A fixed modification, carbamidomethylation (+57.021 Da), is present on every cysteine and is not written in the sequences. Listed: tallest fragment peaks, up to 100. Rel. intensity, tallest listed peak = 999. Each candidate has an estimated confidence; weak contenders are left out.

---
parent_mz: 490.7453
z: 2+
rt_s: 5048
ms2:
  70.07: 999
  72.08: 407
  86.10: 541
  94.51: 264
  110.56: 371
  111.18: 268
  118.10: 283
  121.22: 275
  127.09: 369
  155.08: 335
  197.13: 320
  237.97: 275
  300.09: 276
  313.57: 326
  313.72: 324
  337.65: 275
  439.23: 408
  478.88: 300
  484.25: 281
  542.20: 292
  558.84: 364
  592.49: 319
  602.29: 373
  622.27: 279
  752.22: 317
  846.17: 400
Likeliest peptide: [-17.0265]-QIGPYTYR (highly likely)
Elemental formula: C46H65N11O13
Intensity explained: 29%
Residues the ladder does not order: Q1-P4, T6-R8
Explained peaks: immonium P = 70.07, immonium L/I = 86.10, y(3) = 439.23, y(4) = 602.29, a(2) = 197.13

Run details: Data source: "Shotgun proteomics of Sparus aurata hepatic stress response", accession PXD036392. This sample is of Sparus aurata origin. Sample conditions: material: liver; trial: net handling; time: 45 days. Peptides were generated by digestion with trypsin. The experiment used Q Exactive as its mass spectrometer.